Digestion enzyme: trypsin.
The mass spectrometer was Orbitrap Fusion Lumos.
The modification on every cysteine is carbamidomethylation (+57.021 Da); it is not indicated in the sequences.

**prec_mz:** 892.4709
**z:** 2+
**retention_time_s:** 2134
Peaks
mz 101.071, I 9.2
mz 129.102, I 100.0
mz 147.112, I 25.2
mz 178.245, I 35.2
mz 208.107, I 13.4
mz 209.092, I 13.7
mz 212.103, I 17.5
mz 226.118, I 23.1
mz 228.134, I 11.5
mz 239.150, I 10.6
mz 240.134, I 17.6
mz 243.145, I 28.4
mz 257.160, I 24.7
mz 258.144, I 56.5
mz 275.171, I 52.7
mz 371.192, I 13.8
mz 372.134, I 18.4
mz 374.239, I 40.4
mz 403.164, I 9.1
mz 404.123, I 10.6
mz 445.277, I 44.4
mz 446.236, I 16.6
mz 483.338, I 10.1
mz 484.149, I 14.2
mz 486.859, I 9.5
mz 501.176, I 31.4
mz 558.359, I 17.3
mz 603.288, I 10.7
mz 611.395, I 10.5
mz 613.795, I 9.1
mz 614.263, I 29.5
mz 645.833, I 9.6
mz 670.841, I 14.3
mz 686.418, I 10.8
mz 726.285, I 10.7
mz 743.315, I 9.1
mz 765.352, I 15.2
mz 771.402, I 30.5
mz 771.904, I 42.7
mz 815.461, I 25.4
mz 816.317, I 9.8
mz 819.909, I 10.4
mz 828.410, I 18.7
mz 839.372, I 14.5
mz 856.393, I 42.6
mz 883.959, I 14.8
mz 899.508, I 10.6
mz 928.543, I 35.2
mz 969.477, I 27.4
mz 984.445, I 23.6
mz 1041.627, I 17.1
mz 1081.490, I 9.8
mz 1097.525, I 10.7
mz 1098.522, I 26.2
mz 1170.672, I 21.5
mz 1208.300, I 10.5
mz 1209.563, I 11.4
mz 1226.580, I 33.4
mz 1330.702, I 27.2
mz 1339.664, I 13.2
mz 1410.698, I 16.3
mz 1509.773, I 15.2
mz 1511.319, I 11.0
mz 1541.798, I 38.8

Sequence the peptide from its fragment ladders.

Precursor (2+) at m/z 892.4709: neutral mass 1782.927 Da.

y-ion ladder, read starting at the C-terminus, from H2O plus a proton (19.018):
y1 147.112: +128.094 = K
y2 275.171: +128.059 = Q
y3 374.239: +99.068 = V
y4 445.277: +71.038 = A
y5 558.359: +113.082 = L/I
y6 686.418: +128.059 = Q
y7 815.461: +129.043 = E
y8 928.543: +113.082 = L/I
y9 1041.627: +113.084 = L/I
y10 1170.672: +129.045 = E
y11 1330.702: +160.030 = C(+57.02)
y13 1541.798: +211.096 = a gap that may be N + P (this step gives no order)
From the end of the y ladder to the whole peptide (MH+): 242.14 = a gap that may be E + L/I, or K + N (this step gives no order)

Reading the b ions from the N-terminus, with a proton (1.007) as the start:
b2 243.145: +242.138 = a gap that may be E + L/I, or K + N (this step gives no order)
b 743.315: +500.170 = an open gap
b 856.393: +113.078 = L/I
b 969.477: +113.084 = L/I
b 1098.522: +129.045 = E
b 1226.580: +128.058 = Q
b 1339.664: +113.084 = L/I
b 1410.698: +71.034 = A
b 1509.773: +99.075 = V
The gap from the last b ion to the whole peptide (MH+, less water) is 256.15, which corresponds to a gap that may be K + Q (this step gives no order)

These steps get as far as (242.138 Da)(211.096 Da)CELLEQLAVQK, leaving the gaps open. L = Leu or Ile.

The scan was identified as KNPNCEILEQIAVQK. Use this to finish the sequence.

- KN: calculated 242.138, observed 242.138
- PN: calculated 211.096, observed 211.096
Whole peptide: calculated 1782.930 Da, measured 1782.927.

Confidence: 99%
Peak labels: 101.071 -> imm. Q | 129.102 -> y1-H2O | 147.112 -> y1 | 212.103 -> int(NP) | 226.118 -> b2-NH3 | 228.134 -> int(VQ) | 243.145 -> b2 | 257.160 -> y2-H2O | 258.144 -> y2-NH3 | 275.171 -> y2 | 371.192 -> int(LEQ) | 372.134 -> int(PNC) | 374.239 -> y3 | 403.164 -> int(CEI) | 404.123 -> int(NCE) | 445.277 -> y4 | 501.176 -> int(PNCE) | 558.359 -> y5 | 613.795 -> b10(2+) | 614.263 -> int(PNCEI) | 686.418 -> y6 | 726.285 -> b6-NH3 | 743.315 -> b6 | 771.402 -> y13(2+) | 771.904 -> y13(2+) iso1 | 815.461 -> y7 | 819.909 -> y14-NH3(2+) | 839.372 -> b7-NH3 | 856.393 -> b7 | 883.959 -> precursor-NH3(2+) | 928.543 -> y8 | 969.477 -> b8 | 1041.627 -> y9 | 1081.490 -> b9-NH3 | 1098.522 -> b9 | 1170.672 -> y10 | 1209.563 -> b10-NH3 | 1226.580 -> b10 | 1330.702 -> y11 | 1339.664 -> b11 | 1410.698 -> b12 | 1509.773 -> b13 | 1541.798 -> y13